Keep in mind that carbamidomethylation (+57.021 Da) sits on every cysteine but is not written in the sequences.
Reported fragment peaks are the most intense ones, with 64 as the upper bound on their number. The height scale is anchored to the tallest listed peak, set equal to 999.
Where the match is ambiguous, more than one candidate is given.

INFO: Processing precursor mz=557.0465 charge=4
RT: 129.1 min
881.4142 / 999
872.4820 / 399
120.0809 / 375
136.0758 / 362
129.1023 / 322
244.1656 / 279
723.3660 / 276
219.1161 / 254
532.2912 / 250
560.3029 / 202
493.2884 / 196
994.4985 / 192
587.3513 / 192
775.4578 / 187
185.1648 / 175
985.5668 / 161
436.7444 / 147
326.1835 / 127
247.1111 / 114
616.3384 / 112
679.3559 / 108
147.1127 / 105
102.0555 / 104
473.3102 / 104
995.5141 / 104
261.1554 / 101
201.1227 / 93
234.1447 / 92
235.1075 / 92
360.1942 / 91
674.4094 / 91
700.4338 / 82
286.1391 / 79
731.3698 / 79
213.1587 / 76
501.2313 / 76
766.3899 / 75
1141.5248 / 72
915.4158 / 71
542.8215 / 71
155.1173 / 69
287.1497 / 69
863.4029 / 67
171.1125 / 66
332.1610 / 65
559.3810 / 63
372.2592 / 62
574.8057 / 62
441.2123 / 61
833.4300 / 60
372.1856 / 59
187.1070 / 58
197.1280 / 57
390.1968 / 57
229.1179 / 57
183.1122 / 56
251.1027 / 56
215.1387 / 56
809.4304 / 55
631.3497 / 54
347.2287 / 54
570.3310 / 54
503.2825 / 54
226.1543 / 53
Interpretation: FRIDFSDIM[+15.9949]VLGDINTKPK - 0.99
Error: +0.3 ppm
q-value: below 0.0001
Protein: Solute carrier family 12 member 2 (Slc12a2, P55012)
Protein positions: 1072-1090
Neutral mass: 2224.157 Da
Stretches of unproven order: F1-D4, G12-D13
Annotated peaks:
120.08	imm(F)
129.10	y_1-H2O
147.11	y_1
171.11	int LG
185.16	int VL-CO
201.12	int ID-CO
213.16	int VL
219.12	int M[+15.9949]V-CO
226.15	y_2-H2O
229.12	int ID
235.11	int FS
244.17	y_2
247.11	int M[+15.9949]V
286.14	int LGD
287.15	b_2-NH3
360.19	int IM[+15.9949]V
372.26	y_3
436.74	y_8++
441.21	b_7++
473.31	y_4
493.29	y_9++
532.29	b_4
542.82	y_10++
587.35	y_5
616.34	y_11++
679.36	b_5
700.43	y_6
766.39	b_6
863.40	b_7-H2O
872.48	y_8
881.41	b_7
985.57	y_9
994.50	b_8
1141.52	b_9

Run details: The biological source of the sample is Mus musculus. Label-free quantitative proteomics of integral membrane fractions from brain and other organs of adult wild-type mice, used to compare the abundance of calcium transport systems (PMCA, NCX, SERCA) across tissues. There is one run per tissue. The sample: genotype: wild type; material: forebrain; extract: integral membrane fraction (carbonate-extracted); time: adult. Peptides were produced with trypsin as the protease.